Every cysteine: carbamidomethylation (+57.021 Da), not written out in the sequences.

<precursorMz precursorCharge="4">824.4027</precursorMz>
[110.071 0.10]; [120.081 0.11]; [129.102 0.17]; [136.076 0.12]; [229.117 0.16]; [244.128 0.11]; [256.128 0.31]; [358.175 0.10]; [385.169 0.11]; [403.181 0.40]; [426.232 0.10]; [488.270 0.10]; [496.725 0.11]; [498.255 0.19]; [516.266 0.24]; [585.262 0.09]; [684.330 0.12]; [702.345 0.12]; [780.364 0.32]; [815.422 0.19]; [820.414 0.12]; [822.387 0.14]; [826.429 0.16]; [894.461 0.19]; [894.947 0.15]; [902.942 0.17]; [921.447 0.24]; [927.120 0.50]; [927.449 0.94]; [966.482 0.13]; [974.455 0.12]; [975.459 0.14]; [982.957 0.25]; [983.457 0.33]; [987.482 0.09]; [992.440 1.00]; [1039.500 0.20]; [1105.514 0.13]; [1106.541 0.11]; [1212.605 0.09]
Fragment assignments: 136.076: imm Y; 229.117: int. VE; 244.128: int. DK; 256.128: b3-H2O; 358.175: int. PPY; 385.169: b4-H2O; 403.181: b4; 488.270: a5; 496.725: y8++; 498.255: b5-H2O; 516.266: b5; 780.364: y6; 902.942: y16++; 927.120: y25+++; 927.449: y25+++ 13C; 982.957: y17++; 983.457: y17++ 13C; 992.440: y8; 1039.500: y18++
Call: SSVELPPYSGTVLCGTQAVDKLPDGQEYQR
Match probability: 0.90
Could also be: -
Chemical formula: C142H224N38O50S
Calculated monoisotopic mass: 3293.5874 Da
Mass error: -1.7 ppm
Intensity explained: 67%
From protein: Ubiquitin carboxyl-terminal hydrolase 10 (USP10, Q14694)
Residues: 27-56

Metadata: Source organism: Homo sapiens. Experimental condition: extract: whole proteome; method: triplex SILAC (light/medium/heavy), basic reversed-phase fractionation, Q Exactive; silac mix: light lenalidomide 1 uM, medium lenalidomide 10 uM, heavy DMSO; fraction: 07. Protease: trypsin. Precursors were fragmented using HCD.